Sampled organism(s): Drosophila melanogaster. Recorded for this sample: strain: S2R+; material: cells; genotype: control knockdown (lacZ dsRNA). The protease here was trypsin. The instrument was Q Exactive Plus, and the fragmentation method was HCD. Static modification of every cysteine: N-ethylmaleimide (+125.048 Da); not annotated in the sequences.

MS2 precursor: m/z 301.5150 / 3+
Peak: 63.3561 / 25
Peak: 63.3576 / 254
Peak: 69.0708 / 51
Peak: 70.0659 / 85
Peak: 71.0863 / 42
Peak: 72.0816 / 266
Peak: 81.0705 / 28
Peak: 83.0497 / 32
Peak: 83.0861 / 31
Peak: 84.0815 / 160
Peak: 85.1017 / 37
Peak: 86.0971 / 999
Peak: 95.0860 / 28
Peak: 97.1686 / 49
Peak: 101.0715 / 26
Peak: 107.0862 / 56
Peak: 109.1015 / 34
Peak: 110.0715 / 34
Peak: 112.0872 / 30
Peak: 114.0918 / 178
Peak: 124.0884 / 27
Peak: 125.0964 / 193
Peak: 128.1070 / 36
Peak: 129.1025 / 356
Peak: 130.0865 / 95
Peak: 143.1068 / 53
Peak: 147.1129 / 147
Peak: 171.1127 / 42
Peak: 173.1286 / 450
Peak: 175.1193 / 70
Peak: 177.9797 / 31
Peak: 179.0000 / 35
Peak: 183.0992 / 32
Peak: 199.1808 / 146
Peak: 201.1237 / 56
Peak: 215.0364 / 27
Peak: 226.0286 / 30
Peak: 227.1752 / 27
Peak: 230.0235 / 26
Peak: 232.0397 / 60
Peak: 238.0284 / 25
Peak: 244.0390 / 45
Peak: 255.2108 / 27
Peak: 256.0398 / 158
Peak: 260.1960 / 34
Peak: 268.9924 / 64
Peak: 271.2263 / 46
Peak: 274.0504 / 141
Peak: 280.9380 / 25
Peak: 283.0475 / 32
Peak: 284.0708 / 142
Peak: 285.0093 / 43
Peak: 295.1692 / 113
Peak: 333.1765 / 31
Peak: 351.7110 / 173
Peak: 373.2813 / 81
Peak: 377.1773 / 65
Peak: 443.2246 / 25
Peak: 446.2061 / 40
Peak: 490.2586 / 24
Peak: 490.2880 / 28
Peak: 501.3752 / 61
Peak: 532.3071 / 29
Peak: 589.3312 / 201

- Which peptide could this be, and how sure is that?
    SIIGAKGEK	98%

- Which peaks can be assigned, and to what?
  imm K-NH3 84.0815
imm L/I 86.0971
y1-H2O 129.1025
y1-NH3 130.0865
y1 147.1129
a2 173.1286
b2 201.1237
y6²⁺ 295.1692
y3 333.1765
y7²⁺ 351.7110
y5 532.3071
y6 589.3312

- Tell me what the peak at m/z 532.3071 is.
  The peak at m/z 532.3071 is y5: the last 5 residues (AKGEK), charge 1+.

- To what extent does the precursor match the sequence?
  Calculation gives m/z 301.5150, hence an error of -0.1 ppm.

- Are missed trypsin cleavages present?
  1, located after K6.

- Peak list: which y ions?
  y1, y3, y5, y6 and y7.